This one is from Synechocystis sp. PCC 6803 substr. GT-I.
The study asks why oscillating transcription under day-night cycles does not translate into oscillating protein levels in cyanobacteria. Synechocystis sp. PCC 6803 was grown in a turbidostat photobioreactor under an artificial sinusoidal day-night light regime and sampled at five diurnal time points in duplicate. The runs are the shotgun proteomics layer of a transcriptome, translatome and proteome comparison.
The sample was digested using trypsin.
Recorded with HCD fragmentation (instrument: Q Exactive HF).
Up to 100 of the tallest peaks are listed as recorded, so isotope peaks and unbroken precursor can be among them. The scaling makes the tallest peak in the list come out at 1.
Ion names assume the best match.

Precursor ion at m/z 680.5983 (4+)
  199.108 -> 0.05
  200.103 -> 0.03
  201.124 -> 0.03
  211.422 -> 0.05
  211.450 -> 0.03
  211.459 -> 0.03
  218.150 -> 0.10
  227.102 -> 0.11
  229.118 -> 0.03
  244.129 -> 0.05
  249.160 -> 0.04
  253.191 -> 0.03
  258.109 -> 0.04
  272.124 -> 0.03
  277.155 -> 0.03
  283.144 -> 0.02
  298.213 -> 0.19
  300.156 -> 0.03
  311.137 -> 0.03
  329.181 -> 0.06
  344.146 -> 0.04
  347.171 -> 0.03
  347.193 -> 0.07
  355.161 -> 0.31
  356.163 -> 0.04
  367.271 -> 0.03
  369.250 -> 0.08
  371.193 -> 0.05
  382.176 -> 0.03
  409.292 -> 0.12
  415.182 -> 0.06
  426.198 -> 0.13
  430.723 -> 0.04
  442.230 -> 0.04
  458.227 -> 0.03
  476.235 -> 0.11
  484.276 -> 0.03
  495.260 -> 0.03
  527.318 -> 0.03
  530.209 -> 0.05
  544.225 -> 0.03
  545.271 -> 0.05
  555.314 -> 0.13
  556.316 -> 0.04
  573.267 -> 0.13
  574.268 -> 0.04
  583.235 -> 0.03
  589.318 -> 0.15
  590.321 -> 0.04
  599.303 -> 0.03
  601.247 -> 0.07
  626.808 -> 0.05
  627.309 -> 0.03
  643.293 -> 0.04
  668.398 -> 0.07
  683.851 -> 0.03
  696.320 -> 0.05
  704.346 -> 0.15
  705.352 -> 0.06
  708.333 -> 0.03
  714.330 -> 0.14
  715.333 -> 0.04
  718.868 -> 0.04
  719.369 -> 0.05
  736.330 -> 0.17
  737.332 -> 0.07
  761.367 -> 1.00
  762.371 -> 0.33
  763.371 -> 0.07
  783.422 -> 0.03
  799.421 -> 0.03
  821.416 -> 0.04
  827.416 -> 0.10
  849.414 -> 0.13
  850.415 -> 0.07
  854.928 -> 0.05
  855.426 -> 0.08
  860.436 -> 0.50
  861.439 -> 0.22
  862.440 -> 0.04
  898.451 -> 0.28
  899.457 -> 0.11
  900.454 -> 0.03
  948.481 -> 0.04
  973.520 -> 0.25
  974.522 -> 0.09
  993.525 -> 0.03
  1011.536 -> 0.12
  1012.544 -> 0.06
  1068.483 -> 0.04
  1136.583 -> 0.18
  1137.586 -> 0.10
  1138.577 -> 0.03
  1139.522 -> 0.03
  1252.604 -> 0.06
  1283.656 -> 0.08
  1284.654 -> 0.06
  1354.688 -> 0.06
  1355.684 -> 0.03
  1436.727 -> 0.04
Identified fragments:
- y2, 218.150
- y3, 347.193
- y4, 476.235
- y5, 589.318
- y6, 704.346
- y7, 761.367
- y8, 860.436
- y8++, 430.723
- y9, 973.520
- y10, 1136.583
- y11, 1283.656
- y12, 1354.688
- y15++, 854.928
- b3, 298.213
- b4, 369.250
- b6, 555.314
- b7, 668.398
- b8, 783.422
- b9, 898.451
- b10, 1011.536
- b14, 1436.727
- y2-NH3, 201.124
- y3-H2O, 329.181
- y4-H2O, 458.227
- b10-H2O, 993.525
- a6, 527.318
- PE-CO internal, 199.108
- QA internal, 200.103
- PE internal, 227.102
- LD internal, 229.118
- YL-CO internal, 249.160
- EQ internal, 258.109
- VGD internal, 272.124
- YL internal, 277.155
- FY-CO internal, 283.144
- GEL internal, 300.156
- FY internal, 311.137
- LDD internal, 344.146
- QAF internal, 347.171
- PEQ internal, 355.161
- LAGE internal, 371.193
- AFY internal, 382.176
- GELD internal, 415.182
- PEQA internal, 426.198
- AFYL internal, 495.260
- PEQAF internal, 573.267
- PEQAFY internal, 736.330
- PEQ internal isotope, 356.163
- b6 isotope, 556.316
- PEQAF internal isotope, 574.268
- y5 isotope, 590.321
- y6 isotope, 705.352
- PEQAFY internal isotope, 737.332
- y7 isotope, 762.371
- y7 2nd isotope, 763.371
- y15++ isotope, 855.426
- y8 isotope, 861.439
- y8 2nd isotope, 862.440
- b9 isotope, 899.457
- b9 2nd isotope, 900.454
- y9 isotope, 974.522
- b10 isotope, 1012.544
- y10 isotope, 1137.586
- y11 isotope, 1284.654
- y12 isotope, 1355.684
Proposed peptide: AILAGELDDLPEQAFYLVGDIEEAK - near certain
Modifications: none; Elemental formula: C123H191N27O42; Monoisotopic mass: 2718.3640 Da; Precursor error: +0.0 ppm; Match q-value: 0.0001; Species: Synechocystis sp.